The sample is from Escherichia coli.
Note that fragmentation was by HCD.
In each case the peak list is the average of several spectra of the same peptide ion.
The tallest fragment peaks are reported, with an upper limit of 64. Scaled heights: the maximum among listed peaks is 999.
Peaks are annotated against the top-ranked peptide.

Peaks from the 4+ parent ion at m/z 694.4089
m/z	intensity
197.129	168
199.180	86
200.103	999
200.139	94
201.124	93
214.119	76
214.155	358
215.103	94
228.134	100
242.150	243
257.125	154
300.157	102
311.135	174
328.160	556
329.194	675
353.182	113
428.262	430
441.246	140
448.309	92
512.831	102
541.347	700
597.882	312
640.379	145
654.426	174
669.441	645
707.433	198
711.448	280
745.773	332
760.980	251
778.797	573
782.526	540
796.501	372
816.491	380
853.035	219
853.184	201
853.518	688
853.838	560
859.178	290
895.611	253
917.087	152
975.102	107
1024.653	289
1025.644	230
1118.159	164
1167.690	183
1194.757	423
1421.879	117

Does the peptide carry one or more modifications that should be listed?
No modification to report.

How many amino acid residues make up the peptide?
It has 26 residues.

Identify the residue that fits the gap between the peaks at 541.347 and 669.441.
gap=128.094; residue=lysine (K); residue mass=128.095

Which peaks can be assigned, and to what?
int VP	197.13
b2+	200.10
int NI-CO	200.14
int VN	214.12
int QI-CO	214.16
int VD	215.10
int NI	228.13
int QI	242.15
int QQ	257.13
int GLE	300.16
b3-NH3+	311.14
b3+	328.16
y3+	329.19
y4+	428.26
b4+	441.25
y8++	448.31
y9++	512.83
y5+	541.35
y11++	597.88
y12++	654.43
y6+	669.44
y20+++	707.43
y13++	711.45
y21+++	745.77
y14++	760.98
y22+++	778.80
y7+	782.53
y15++	796.50
y23+++	816.49
y16++	853.04
y24+++	859.18
y8+	895.61
y17++	917.09
y9+	1024.65
y9+ isotope	1025.64
y21++	1118.16
y22++	1167.69
y11+	1194.76
y13+	1421.88

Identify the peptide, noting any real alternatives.
AQQIVDATDKLAVNIGLEILKLVPGR
Match probability: 0.99